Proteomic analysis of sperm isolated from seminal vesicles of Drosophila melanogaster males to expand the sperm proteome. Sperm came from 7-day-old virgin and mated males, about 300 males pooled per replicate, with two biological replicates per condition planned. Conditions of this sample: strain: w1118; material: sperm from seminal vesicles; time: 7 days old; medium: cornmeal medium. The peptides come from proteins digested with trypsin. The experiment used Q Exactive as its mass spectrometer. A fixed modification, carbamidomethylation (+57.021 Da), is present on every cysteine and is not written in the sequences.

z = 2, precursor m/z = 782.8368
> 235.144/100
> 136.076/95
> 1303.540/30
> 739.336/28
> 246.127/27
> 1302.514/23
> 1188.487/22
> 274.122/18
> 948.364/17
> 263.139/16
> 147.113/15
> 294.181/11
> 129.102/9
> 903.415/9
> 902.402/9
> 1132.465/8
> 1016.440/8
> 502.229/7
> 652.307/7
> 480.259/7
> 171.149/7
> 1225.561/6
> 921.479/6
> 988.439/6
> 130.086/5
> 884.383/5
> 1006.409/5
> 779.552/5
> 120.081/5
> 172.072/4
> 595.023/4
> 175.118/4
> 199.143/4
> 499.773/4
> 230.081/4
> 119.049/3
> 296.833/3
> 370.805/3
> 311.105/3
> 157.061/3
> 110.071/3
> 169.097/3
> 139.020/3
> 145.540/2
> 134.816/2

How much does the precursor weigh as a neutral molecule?
Mass (neutral) 1563.659 Da, computed as (m/z − 1.00728) × 2.

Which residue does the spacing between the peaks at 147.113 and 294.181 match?
Subtraction gives 147.068, which matches the residue mass of phenylalanine (F) (147.068).

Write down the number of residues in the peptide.
Residues: 13.

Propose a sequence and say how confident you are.
YVNGDNYSGDWFK - 99%

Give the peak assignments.
- imm F, 120.081
- y1-H2O, 129.102
- y1-NH3, 130.086
- imm Y, 136.076
- y1, 147.113
- int NG, 172.072
- a2, 235.144
- b2, 263.139
- y2, 294.181
- y3, 480.259
- y5, 652.307
- y6, 739.336
- y7-H2O, 884.383
- y7, 902.402
- y8, 1016.440
- y10, 1188.487
- y11, 1302.514

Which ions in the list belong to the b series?
b2.